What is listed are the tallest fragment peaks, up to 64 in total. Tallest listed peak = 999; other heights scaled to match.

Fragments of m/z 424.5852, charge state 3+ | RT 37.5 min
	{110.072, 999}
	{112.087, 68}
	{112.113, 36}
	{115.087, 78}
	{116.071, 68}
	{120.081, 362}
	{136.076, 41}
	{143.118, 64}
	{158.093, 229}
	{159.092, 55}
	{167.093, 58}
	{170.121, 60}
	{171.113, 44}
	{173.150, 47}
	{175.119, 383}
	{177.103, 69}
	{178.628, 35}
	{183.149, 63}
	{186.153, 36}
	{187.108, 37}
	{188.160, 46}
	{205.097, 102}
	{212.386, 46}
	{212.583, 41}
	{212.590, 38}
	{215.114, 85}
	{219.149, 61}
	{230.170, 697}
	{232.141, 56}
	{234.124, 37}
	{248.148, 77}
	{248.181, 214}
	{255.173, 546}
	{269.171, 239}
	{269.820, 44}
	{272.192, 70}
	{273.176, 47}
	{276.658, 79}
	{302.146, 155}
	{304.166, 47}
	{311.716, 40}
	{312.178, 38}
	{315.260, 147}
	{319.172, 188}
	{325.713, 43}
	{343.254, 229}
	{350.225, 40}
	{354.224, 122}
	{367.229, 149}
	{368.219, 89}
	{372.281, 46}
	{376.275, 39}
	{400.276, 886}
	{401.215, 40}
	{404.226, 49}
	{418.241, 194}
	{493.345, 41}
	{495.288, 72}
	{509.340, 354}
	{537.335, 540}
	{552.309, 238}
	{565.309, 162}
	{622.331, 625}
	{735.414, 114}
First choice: [TMT6plex]-IGHLGFVSGR (99%)
PTMs: a TMT 6/10/11-plex tag on the N-terminus; Formula: C55[13C]4H95N16[15N]O14; Error: -0.9 ppm; Share of listed intensity explained: 73%; Backbone bonds with an ion: 9 of 9; Source protein: Serine--glyoxylate transaminase (Synpcc7942_0191, Q31RU6); Order not shown by the fragments: none
Peak identities:
175.119  y1
232.141  y2
319.172  y3
418.241  y4
565.309  y5
622.331  y6
735.414  y7
343.254  b1
400.276  b2
537.335  b3
269.171  b3^2
325.713  b4^2
354.224  b5^2
158.093  y1-NH3
215.114  y2-NH3
302.146  y3-NH3
401.215  y4-NH3
315.260  a1
372.281  a2
509.340  a3
143.118  internal LG-CO
171.113  internal LG
177.103  internal GF-CO
187.108  internal VS
205.097  internal GF
304.166  internal GFV
110.072  imm H
112.087  imm R-NH3
120.081  imm F
230.170  intact tag

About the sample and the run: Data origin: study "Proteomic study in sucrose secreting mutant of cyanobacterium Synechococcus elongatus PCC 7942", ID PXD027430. Sample source (organism): Synechococcus elongatus PCC 7942 = FACHB-805. Sample conditions: strain: PCC 7942. Digestion of the proteins employed trypsin. The experiment used Q Exactive HF as its mass spectrometer.